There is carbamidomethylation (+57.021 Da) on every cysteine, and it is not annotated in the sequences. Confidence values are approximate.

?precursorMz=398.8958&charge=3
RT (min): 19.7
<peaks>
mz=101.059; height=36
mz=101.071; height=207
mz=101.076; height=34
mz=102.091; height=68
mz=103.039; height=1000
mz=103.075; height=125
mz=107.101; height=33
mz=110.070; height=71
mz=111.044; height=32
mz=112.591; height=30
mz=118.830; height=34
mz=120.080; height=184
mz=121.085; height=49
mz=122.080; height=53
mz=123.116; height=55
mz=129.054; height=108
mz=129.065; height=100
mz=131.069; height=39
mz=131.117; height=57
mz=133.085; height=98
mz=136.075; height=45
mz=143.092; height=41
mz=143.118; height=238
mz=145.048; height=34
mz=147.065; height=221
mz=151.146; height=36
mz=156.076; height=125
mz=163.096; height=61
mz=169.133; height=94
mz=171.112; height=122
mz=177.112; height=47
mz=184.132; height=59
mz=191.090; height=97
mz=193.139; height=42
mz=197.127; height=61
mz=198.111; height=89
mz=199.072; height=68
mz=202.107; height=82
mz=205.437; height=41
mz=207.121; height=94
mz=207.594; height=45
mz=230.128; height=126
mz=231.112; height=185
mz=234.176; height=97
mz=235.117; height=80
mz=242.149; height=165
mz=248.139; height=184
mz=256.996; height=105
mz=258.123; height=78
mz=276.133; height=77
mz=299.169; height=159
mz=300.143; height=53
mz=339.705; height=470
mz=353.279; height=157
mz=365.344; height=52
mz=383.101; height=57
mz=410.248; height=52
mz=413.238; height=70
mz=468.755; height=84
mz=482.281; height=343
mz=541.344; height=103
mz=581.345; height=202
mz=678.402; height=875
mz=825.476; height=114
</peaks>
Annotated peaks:
- 156.076: y1 +H
- 482.281: y4 +GRI
- 581.345: y5 +V
- 678.402: y6 +P
- 339.705: y6++
- 825.476: y7 +F
- 413.238: y7++
- 129.065: b2 +AG
- 242.149: b3 +L
- 468.755: y8-NH3++
- 101.071: a2
- 299.169: internal-GLQ
- 410.248: internal-PVGR
- 110.070: immonium H
- 120.080: immonium F
- 121.085: immonium F isotope
Candidate sequences:
#1 AGLQFPVGRIH (high)
Mods: none
Calculated monoisotopic mass: 1193.6669 Da
Backbone bonds with an ion: 7 of 10
Order not fixed by the main ion series: A1-G2, G8-I10

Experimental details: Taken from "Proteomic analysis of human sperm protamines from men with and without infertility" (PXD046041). Taxon: Homo sapiens. The digesting enzyme was trypsin. Data acquired on Orbitrap Fusion Lumos.